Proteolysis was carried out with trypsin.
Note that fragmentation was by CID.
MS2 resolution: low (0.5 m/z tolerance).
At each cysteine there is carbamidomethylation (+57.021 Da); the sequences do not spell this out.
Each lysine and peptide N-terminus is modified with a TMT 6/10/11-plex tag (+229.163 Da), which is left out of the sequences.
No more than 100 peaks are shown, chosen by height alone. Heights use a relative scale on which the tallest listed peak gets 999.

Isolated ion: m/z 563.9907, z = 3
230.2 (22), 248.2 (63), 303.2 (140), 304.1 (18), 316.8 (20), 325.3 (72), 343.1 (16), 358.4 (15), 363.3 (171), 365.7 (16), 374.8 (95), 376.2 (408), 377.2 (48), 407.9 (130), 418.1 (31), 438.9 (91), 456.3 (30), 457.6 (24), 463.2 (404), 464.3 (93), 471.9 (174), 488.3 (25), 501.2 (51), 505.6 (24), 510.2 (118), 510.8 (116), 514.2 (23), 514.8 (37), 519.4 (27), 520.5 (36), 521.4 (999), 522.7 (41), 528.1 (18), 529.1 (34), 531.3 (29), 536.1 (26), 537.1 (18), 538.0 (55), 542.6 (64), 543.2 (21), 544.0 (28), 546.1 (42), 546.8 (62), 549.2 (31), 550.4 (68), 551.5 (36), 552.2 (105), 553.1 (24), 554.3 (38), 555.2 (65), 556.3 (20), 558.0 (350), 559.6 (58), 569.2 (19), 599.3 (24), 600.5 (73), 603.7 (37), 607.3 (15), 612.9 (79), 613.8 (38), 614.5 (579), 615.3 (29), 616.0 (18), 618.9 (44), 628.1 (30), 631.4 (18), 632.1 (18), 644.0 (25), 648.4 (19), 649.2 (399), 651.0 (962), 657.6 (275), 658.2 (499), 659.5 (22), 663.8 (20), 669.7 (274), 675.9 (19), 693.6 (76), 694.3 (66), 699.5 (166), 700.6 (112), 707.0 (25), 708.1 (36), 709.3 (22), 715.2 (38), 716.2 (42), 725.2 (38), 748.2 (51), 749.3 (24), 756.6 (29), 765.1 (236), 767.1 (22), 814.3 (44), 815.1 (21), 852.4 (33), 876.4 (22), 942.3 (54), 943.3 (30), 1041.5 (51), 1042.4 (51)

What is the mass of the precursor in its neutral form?
It comes to 1688.950 Da, via (m/z − 1.00728) × 3.

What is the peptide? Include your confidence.
EEQVVQVWSK
P(correct): 0.99

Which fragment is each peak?
y1 376.2, y2 463.2, y3 649.2, y4^2 374.8, y5 876.4, y5^2 438.9, b4 715.2, b5 814.3, b5^2 407.9, b6^2 471.9, b7 1041.5, b7^2 521.4, b8^2 614.5, b9^2 658.2, precursor-H2O^3 558.0, y1 M+1 377.2, y2 M+1 464.3, b5 M+1 815.1

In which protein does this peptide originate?
Protein PRRC2C (Prrc2c, Q3TLH4), residues 1675 to 1684.